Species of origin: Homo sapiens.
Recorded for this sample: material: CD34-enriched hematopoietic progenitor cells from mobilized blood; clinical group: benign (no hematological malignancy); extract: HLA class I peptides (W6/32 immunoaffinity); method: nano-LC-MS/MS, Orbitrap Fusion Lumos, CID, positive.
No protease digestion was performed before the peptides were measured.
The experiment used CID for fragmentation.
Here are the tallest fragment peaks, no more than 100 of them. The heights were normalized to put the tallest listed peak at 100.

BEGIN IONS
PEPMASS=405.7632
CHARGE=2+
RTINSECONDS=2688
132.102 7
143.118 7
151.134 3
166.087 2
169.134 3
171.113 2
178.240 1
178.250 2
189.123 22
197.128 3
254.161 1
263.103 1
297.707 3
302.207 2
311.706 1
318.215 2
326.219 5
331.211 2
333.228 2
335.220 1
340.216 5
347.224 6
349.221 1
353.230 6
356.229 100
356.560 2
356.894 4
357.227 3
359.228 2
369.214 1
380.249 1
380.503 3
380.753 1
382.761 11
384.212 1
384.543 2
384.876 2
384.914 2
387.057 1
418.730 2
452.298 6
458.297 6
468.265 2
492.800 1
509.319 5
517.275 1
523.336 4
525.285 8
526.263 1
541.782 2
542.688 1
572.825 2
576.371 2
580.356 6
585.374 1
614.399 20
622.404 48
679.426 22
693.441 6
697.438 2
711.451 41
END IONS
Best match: VPRVGLGL (99%)
Molecular formula: C37H67N11O9 | Monoisotopic mass: 809.5123 Da | Cleavages seen: 7 of 7 | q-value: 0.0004 | Source protein: Transmembrane protein 140 (TMEM140, Q9NV12) | Position in protein: 75-82 | Taxon: Homo sapiens | Residues the ladder does not order: none
Matched peaks: 132.102 [y1], 189.123 [y2], 302.207 [y3], 359.228 [y4], 458.297 [y5], 614.399 [y6], 711.451 [y7], 356.229 [y7++], 197.128 [b2], 353.230 [b3], 452.298 [b4], 509.319 [b5], 622.404 [b6], 311.706 [b6++], 679.426 [b7], 340.216 [b7++], 171.113 [y2-H2O], 335.220 [b3-H2O], 331.211 [b7-H2O++], 169.134 [a2], 254.161 [internal PR], 523.336 [internal PRVGL], 580.356 [internal PRVGLG]